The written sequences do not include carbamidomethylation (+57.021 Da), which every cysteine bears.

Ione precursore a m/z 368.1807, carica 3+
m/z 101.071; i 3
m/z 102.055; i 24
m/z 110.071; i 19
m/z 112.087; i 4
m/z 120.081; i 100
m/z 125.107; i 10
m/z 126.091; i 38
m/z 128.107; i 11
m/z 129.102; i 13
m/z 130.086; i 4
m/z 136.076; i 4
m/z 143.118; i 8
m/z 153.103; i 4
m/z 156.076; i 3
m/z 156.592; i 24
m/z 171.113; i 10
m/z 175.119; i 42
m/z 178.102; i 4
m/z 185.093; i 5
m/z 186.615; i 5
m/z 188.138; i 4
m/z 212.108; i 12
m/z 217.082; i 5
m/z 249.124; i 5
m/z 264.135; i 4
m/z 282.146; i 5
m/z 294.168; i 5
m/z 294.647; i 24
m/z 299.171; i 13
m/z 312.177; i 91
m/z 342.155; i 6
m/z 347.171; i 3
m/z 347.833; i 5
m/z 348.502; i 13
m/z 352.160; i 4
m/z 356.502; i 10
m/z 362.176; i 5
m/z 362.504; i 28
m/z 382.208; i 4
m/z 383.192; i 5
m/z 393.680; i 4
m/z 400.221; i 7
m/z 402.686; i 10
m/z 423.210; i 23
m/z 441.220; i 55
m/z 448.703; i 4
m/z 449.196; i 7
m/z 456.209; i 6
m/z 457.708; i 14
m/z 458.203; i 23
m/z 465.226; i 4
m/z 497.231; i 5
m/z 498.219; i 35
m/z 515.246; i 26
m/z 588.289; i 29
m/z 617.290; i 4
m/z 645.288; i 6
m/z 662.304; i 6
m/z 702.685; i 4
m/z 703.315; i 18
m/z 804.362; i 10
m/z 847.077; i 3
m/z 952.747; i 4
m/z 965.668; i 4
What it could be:
- (+42.01)-KQTDFEHR - 99%
Elemental formula: C47H71N15O16; Theoretical neutral mass: 1101.5203 Da; Intensity explained: 78%; Backbone bonds with an ion: 7 of 7; Protein: ATP-dependent 6-phosphofructokinase, platelet type (PFKP, Q01813); Species: Homo sapiens; Residues whose order the peaks leave open: none
Identified fragments:
m/z 101.071: imm. Q
m/z 102.055: imm. E
m/z 110.071: imm. H
m/z 112.087: imm. R-NH3
m/z 120.081: imm. F
m/z 143.118: a(1)
m/z 156.592: y(2)^2+
m/z 171.113: b(1)
m/z 175.119: y(1)
m/z 212.108: y(3)-H2O^2+
m/z 217.082: TD internal
m/z 249.124: b(4)-H2O^2+
m/z 282.146: b(2)-NH3
m/z 294.168: y(2)-H2O
m/z 294.647: y(4)^2+
m/z 299.171: b(2)
m/z 312.177: y(2)
m/z 352.160: y(5)^2+
m/z 362.176: p-H2O^3+
m/z 362.504: p-NH3^3+
m/z 382.208: b(3)-H2O
m/z 383.192: b(3)-NH3
m/z 393.680: y(6)-H2O^2+
m/z 400.221: b(3)
m/z 402.686: y(6)^2+
m/z 423.210: y(3)-H2O
m/z 441.220: y(3)
m/z 457.708: y(7)-H2O^2+
m/z 458.203: y(7)-NH3^2+
m/z 497.231: b(4)-H2O
m/z 498.219: b(4)-NH3
m/z 515.246: b(4)
m/z 588.289: y(4)
m/z 645.288: b(5)-NH3
m/z 703.315: y(5)
m/z 804.362: y(6)

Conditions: The sample under study is from Homo sapiens. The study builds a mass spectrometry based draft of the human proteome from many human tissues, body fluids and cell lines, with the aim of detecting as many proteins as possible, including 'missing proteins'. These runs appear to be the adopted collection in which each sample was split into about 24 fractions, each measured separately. Protease used: trypsin. The experiment used HCD for fragmentation.